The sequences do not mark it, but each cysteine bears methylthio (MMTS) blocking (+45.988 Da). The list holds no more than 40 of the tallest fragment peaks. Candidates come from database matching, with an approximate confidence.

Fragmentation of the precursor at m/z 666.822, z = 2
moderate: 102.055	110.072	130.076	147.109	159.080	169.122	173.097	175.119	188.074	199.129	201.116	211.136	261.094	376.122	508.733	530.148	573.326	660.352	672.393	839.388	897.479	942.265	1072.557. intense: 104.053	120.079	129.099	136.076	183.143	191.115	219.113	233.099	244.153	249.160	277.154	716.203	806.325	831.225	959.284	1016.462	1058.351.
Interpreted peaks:
y5	573.326
y6 +V	672.393
y10	1072.557
b2 +ME	261.094
b3 +D	376.122
a2	233.099
immonium E	102.055
immonium M	104.053
Assignment: MEDADVVSELPK
Posterior probability: 90%
Modified residues: none
Theoretical neutral mass: 1331.6279 Da
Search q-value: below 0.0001
Protein match: SR-related CTD associated factor 4 (SCAF4, A0A8V0YB20)
Protein positions: 1051-1062
Taxon: Gallus gallus
Observed mass: 1331.629 Da

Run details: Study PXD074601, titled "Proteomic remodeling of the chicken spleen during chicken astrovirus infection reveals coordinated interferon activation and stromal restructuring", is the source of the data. Source species: Gallus gallus. Sample details: strain: specific-pathogen-free White Leghorn; material: spleen; time: 4 days post-infection. Digestion enzyme: trypsin. Acquired on Q Exactive.